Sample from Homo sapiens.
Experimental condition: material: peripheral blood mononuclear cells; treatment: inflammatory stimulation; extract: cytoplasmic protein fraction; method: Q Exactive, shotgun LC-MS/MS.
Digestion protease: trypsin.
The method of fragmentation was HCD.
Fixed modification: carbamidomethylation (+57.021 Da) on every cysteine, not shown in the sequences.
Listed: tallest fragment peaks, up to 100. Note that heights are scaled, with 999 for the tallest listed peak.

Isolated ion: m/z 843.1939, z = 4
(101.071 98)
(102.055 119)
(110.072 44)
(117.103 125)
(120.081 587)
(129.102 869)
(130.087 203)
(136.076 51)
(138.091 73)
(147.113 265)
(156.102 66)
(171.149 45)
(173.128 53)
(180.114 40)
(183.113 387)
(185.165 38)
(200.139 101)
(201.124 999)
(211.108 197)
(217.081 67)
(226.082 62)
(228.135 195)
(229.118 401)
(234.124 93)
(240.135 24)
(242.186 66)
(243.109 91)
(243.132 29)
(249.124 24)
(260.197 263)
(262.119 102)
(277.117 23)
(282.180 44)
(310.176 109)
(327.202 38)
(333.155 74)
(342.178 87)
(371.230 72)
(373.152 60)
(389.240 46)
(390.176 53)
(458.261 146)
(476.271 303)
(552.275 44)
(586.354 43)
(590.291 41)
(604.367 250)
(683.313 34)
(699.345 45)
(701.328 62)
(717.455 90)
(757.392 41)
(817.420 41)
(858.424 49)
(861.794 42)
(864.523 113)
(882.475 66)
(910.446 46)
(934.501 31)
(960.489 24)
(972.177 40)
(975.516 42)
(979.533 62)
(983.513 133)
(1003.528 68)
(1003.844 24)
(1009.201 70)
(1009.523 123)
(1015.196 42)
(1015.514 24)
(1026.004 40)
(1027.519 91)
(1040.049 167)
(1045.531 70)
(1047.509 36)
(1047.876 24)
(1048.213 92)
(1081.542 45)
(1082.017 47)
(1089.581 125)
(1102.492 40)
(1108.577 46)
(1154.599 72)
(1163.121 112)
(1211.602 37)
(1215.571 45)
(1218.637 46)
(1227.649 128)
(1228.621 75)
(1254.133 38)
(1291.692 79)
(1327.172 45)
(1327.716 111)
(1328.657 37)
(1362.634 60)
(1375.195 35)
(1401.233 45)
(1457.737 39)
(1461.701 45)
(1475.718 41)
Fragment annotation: 147.113: y1 | 260.197: y2 | 389.240: y3 | 476.271: y4 | 604.367: y5 | 717.455: y6 | 864.523: y7 | 979.533: y8 | 1108.577: y9 | 882.475: y14 2+ | 983.513: y16 2+ | 1040.049: y17 2+ | 1089.581: y18 2+ | 1163.121: y19 2+ | 1227.649: y20 2+ | 1457.737: y24 2+ | 972.177: y24 3+ | 1047.876: y26 3+ | 229.118: b2 | 1045.531: b9 | 1291.692: b11 | 1327.172: b22 2+ | 129.102: y1-H2O | 130.087: y1-NH3 | 242.186: y2-H2O | 371.230: y3-H2O | 458.261: y4-H2O | 586.354: y5-H2O | 1154.599: y19-NH3 2+ | 1218.637: y20-H2O 2+ | 211.108: b2-H2O | 310.176: b3-H2O | 552.275: b5-H2O | 699.345: b6-H2O | 1027.519: b9-H2O | 1375.195: b23-NH3 2+ | 102.055: a1 | 201.124: a2 | 200.139: internal AK | 217.081: internal SE | 228.135: internal VQ | 234.124: internal NF-CO | 243.109: internal QN | 243.132: internal EL | 249.124: internal EF-CO | 262.119: internal NF | 277.117: internal EF | 327.202: internal VVQ | 333.155: internal NFA | 342.178: internal VQN | 390.176: internal QNF | 101.071: immonium Q | 120.081: immonium F
Best hit: EVVQNFAKEFVISDRKELEEDFIKSELK
Posterior probability: 99%
Alternatives: none
Formula: C152H241N37O49 | Matched intensity: 74% | Cleavages seen: 17 of 27 | From protein: Coactosin-like protein (COTL1, Q14019) | Location: 103-130 | Organism: Homo sapiens | Stretches of unproven order: E1-V2, V3-Q4, N5-K8, S13-D14, R15-E19